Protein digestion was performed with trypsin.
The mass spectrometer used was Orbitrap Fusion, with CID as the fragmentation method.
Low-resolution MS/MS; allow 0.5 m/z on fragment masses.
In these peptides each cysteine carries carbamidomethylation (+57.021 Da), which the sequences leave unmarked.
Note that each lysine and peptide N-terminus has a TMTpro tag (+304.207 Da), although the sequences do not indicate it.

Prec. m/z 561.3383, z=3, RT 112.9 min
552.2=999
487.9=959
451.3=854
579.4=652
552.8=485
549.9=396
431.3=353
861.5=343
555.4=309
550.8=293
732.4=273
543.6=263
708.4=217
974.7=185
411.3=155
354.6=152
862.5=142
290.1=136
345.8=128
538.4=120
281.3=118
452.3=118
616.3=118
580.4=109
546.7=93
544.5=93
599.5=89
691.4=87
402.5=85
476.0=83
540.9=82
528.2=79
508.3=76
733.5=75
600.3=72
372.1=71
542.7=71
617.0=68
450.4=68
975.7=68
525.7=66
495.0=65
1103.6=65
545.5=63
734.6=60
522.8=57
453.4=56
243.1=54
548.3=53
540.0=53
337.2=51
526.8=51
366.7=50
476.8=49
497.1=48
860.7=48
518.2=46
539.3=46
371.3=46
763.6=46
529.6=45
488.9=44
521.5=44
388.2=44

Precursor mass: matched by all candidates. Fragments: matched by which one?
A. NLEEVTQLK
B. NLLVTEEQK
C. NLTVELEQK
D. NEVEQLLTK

Option C: NLTVELEQK.

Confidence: confident
Fragment annotation:
366.7 → b4^2+
402.5 → y4-18^2+
411.3 → y4^2+
431.3 → b5^2+
451.3 → y1
452.3 → y1 isotope
476.0 → y5^2+
487.9 → b6^2+
543.6 → b7-18^2+
552.2 → b7^2+
555.4 → precursor-18^3+
579.4 → y2
580.4 → y2 isotope
616.3 → b8^2+ or b3-17
691.4 → y3-17
708.4 → y3
732.4 → b4
733.5 → b4 isotope
861.5 → b5
862.5 → b5 isotope
974.7 → b6
975.7 → b6 isotope
1103.6 → b7